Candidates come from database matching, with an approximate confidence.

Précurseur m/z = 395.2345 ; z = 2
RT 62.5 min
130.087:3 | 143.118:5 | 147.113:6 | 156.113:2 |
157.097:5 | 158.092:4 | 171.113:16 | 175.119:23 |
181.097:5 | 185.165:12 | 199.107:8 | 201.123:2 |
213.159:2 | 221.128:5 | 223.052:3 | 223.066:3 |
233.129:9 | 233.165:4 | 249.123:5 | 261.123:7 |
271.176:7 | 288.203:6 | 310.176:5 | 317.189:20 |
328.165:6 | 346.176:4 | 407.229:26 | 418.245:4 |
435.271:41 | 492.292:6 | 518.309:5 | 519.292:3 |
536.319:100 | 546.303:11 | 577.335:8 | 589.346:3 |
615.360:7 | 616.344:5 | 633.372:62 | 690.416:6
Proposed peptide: GVPTFLR
P(correct): 0.99
Formula: C37H60N10O9 | Explained intensity: 72% | Bonds covered: 5 of 6 | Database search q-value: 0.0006 | Protein match: phosphoenolpyruvate carboxylase (KK1_014855, A0A151SX88) | Taxon: Cajanus cajan | Neutral mass: 788.454 Da | Residues the ladder does not order: G1-V2
Peak annotations:
b2	157.097
y1-NH3	158.092
int. PT-CO	171.113
y1	175.119
int. PT-H2O	181.097
int. PT	199.107
int. TF-CO	221.128
int. TF	249.123
y2-NH3	271.176
y2	288.203
y5^2+	317.189
int. PTF-H2O	328.165
int. PTF	346.176
y3-NH3	418.245
y3	435.271
y4-H2O	518.309
y4-NH3	519.292
y4	536.319
y5-NH3	616.344
y5	633.372

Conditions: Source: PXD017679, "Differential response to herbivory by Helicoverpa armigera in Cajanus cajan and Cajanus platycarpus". The analysed material came from Cajanus cajan. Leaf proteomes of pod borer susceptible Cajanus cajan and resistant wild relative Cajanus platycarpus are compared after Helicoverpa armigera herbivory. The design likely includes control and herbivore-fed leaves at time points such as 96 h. Conditions of this sample: material: leaf. The sample was digested using trypsin. The data come from Q Exactive HF.